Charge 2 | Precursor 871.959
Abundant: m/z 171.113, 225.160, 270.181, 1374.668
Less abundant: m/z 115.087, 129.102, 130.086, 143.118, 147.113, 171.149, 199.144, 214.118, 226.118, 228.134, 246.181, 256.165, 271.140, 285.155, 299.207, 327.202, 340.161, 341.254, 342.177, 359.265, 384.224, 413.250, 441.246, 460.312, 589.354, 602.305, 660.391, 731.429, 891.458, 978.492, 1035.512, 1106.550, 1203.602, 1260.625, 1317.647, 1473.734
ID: VAVVGGGPAGSC(cam)AAETLVK 99%
Calculated mass: 1741.9033 Da; Intensity explained: 83%; Backbone bonds with an ion: 17 of 18; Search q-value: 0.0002; Protein's organism: Synechococcus elongatus; Observed mass: 1741.903 Da; Order not shown by the fragments: V1-A2
Matched peaks:
* 147.113 = y1
* 246.181 = y2
* 359.265 = y3
* 460.312 = y4
* 589.354 = y5
* 660.391 = y6
* 731.429 = y7
* 891.458 = y8
* 978.492 = y9
* 1035.512 = y10
* 1106.550 = y11
* 1203.602 = y12
* 602.305 = y12^2
* 1260.625 = y13
* 1317.647 = y14
* 1374.668 = y15
* 1473.734 = y16
* 171.113 = b2
* 270.181 = b3
* 129.102 = y1-18
* 130.086 = y1-17
* 341.254 = y3-18
* 143.118 = a2
* 171.149 = internal-VV-28
* 199.144 = internal-VV
* 214.118 = internal-VGG
* 226.118 = internal-GPA
* 256.165 = internal-VVG
* 271.140 = internal-VGGG
* 327.202 = internal-AVVG

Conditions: The specimen is from Synechococcus elongatus PCC 7942 = FACHB-805. Isolated thylakoid membranes digested in-solution with trypsin (Rapigest, ammonium bicarbonate), C18 StageTip desalting; nanoLC-MS/MS on a Q Exactive in data-dependent top-10 mode; label-free quantification in Progenesis QI. Sample conditions: strain: PCC 7942; material: isolated thylakoid membranes; genotype: wild type; medium: BG11; treatment: growth light (40 µmol photons m-2 s-1); time: 14 days. For digestion, trypsin was used. The data come from Q Exactive.